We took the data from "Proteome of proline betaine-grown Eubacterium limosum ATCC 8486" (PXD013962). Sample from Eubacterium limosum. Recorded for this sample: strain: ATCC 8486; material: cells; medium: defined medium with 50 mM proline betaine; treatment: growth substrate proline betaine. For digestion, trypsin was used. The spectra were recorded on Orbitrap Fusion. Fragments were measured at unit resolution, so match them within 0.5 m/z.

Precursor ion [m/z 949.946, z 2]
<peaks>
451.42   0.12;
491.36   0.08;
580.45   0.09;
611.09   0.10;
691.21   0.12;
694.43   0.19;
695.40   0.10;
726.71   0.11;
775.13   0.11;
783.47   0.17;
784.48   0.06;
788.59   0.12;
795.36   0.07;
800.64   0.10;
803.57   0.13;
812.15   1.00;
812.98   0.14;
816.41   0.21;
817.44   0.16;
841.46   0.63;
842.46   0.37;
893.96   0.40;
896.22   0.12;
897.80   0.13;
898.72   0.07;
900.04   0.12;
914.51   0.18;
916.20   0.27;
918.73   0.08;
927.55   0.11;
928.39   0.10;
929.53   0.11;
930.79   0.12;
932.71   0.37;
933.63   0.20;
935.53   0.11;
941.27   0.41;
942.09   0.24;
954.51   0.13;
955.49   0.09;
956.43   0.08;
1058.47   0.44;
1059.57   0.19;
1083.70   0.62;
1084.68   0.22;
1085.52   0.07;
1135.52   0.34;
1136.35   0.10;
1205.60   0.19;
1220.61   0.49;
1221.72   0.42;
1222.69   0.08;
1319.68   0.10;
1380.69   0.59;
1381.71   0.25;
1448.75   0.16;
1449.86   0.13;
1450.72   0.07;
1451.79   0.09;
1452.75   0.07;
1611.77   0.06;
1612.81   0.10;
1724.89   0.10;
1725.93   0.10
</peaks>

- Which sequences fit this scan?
  IYGNAC[Carbamidomethyl]HEIFNEYIR
Confidence: 0.99

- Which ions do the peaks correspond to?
  y3: 451.42
a5: 491.36
y4: 580.45
y9²⁺: 611.09
y5: 694.43
y5 iso1: 695.40
y12²⁺: 783.47
y13²⁺: 812.15
b7: 816.41
y6: 841.46
y6 iso1: 842.46
prec-H2O²⁺: 941.27
y7: 954.51
y7 iso1: 955.49
b9: 1058.47
b9 iso1: 1059.57
y8: 1083.70
y8 iso1: 1084.68
b10: 1205.60
y9: 1220.61
y9 iso1: 1221.72
b11: 1319.68
y10: 1380.69
y10 iso1: 1381.71
b12: 1448.75
b12 iso1: 1449.86
y11: 1451.79
y11 iso1: 1452.75
b13: 1611.77
b14: 1724.89
b14 iso1: 1725.93

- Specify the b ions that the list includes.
  b7, b9, b10, b11, b12, b13 and b14.

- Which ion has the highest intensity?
  It is y13²⁺ at m/z 812.15: the last 13 residues (GNACHEIFNEYIR), charge 2+.